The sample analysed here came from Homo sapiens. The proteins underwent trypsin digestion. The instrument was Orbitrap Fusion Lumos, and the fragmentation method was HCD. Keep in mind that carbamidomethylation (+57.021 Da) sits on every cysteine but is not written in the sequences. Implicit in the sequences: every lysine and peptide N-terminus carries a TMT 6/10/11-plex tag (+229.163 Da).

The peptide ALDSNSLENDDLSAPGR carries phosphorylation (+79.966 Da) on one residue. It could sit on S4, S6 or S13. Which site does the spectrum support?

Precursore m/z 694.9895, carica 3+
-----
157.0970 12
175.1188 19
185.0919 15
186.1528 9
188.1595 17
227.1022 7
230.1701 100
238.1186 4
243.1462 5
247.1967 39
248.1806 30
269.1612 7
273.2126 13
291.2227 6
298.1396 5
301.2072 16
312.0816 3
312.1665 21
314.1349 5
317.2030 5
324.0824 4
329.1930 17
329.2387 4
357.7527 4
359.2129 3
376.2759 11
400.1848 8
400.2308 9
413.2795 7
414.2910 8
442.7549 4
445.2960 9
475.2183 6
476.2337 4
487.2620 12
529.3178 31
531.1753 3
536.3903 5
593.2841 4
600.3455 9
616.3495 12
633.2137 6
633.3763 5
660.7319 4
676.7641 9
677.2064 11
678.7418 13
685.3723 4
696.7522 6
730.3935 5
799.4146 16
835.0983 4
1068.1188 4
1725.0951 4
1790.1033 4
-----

Putting the modification on S6 matches b(4) at 616.3495 and b(5) at 730.3935; putting it on S4 does not. Looking at y(5) at 487.2620 and y(6) at 600.3455, the match is with S6, not with S13. The site of modification is S6; the peptide is ALDSNS(ph)LENDDLSAPGR.

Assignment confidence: 0.99
Fragment ions:
y(1)	175.1188
intact tag	230.1701
a(1)	273.2126
b(1)	301.2072
y(3)-NH3	312.1665
y(3)	329.1930
y(4)	400.2308
b(2)	414.2910
y(5)	487.2620
b(3)	529.3178
y(6)	600.3455
b(4)	616.3495
b(5)	730.3935
b(6)-H3PO4	799.4146